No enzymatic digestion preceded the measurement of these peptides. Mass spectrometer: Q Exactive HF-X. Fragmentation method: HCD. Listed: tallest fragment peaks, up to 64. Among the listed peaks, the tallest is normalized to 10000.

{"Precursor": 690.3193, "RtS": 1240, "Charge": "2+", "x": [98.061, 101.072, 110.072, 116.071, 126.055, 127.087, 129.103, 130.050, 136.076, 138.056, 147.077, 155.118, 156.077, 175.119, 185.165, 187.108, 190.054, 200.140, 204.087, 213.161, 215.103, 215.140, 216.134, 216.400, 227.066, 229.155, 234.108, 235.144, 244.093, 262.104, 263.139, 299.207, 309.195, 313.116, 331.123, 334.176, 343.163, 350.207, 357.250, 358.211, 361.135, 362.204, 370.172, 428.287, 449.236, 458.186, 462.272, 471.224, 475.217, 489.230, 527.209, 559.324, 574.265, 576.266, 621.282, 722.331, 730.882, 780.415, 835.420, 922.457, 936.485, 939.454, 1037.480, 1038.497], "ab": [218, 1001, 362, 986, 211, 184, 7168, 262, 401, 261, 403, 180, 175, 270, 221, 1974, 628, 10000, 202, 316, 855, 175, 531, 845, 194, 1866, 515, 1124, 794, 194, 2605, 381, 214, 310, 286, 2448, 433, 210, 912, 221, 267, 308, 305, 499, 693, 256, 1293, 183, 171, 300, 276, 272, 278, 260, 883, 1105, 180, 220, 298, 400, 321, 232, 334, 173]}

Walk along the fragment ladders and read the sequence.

Precursor: m/z 690.3193; charge: 2+; neutral mass: 1378.624 Da.

y ladder, read from the C-terminal end, beginning with water plus a proton (19.018):
y1 147.077: +128.059 = Q
y2 234.108: +87.031 = S
y3 362.204: +128.096 = K
y4 449.236: +87.032 = S
y6 621.282: +172.046 = possibly D + G (order not shown)
y7 722.331: +101.049 = T
y8 835.420: +113.089 = L/I
y9 922.457: +87.037 = S
y10 1037.480: +115.023 = D
The gap from the last y ion to the whole peptide (MH+) is 342.15, which corresponds to unidentified residues

b series, N-terminal end first, starting from the mass of a proton (1.007):
b2 215.103: +214.096 = possibly D + V (order not shown)
b3 343.163: +128.060 = Q
b4 458.186: +115.023 = D

That gives <gap 214.096>QDSLT<gap 172.046>SKSQ; these steps do not settle the rest. L = Leu or Ile.

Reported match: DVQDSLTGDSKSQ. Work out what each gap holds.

Gap 214.096 -> DV (214.095)
Gap 172.046 -> GD (172.048)
Peptide mass: 1378.621 Da (calculated).

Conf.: confident, 99%
Assignments:
101.072: Q immonium
130.050: y1-NH3
147.077: y1
187.108: a2
215.103: b2
234.108: y2
343.163: b3
362.204: y3
449.236: y4
458.186: b4
527.209: b5-H2O
574.265: y11-H2O^2+
621.282: y6
722.331: y7
835.420: y8
922.457: y9
1037.480: y10